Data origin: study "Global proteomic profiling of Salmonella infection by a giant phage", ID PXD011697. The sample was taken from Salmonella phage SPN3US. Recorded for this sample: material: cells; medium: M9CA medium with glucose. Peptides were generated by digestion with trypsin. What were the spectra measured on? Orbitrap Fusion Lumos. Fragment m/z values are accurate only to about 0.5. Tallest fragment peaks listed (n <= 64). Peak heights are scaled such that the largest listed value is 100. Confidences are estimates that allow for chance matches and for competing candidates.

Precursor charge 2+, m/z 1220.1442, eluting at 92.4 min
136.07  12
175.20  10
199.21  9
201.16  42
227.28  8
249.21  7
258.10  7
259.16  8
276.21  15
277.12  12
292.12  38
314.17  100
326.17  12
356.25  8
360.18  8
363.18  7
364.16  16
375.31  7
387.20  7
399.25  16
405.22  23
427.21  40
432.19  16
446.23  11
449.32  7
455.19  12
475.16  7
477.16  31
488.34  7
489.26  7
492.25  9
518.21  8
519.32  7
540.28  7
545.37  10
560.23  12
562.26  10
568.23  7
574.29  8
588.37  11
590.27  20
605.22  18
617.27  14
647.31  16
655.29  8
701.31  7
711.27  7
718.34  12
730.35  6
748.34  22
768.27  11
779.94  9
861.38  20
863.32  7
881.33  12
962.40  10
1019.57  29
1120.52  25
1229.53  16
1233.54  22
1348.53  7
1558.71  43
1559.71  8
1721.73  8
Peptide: AEIIYQYPLDLTGTLTSNAVTR (0.99)
Chemical formula: C109H175N27O36 | Share of listed intensity explained: 62% | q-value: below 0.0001 | Taxon: Salmonella phage | Residues the ladder does not order: A1-E2, P8-L9
Peaks accounted for: 175.20: y1+, 276.21: y2+, 375.31: y3+, 446.23: y4+, 560.23: y5+, 647.31: y6+, 748.34: y7+, 861.38: y8+, 962.40: y9+, 1019.57: y10+, 1120.52: y11+, 1233.54: y12+, 617.27: y12++, 1348.53: y13+, 1558.71: y15+, 779.94: y15++, 1721.73: y16+, 201.16: b2+, 314.17: b3+, 427.21: b4+, 590.27: b5+, 718.34: b6+, 881.33: b7+, 258.10: y2-H2O+, 259.16: y2-NH3+, 730.35: y7-H2O+, 701.31: b6-NH3+, 863.32: b7-H2O+, 399.25: a4+, 562.26: a5+, 136.07: imm Y, 1559.71: y15+ isotope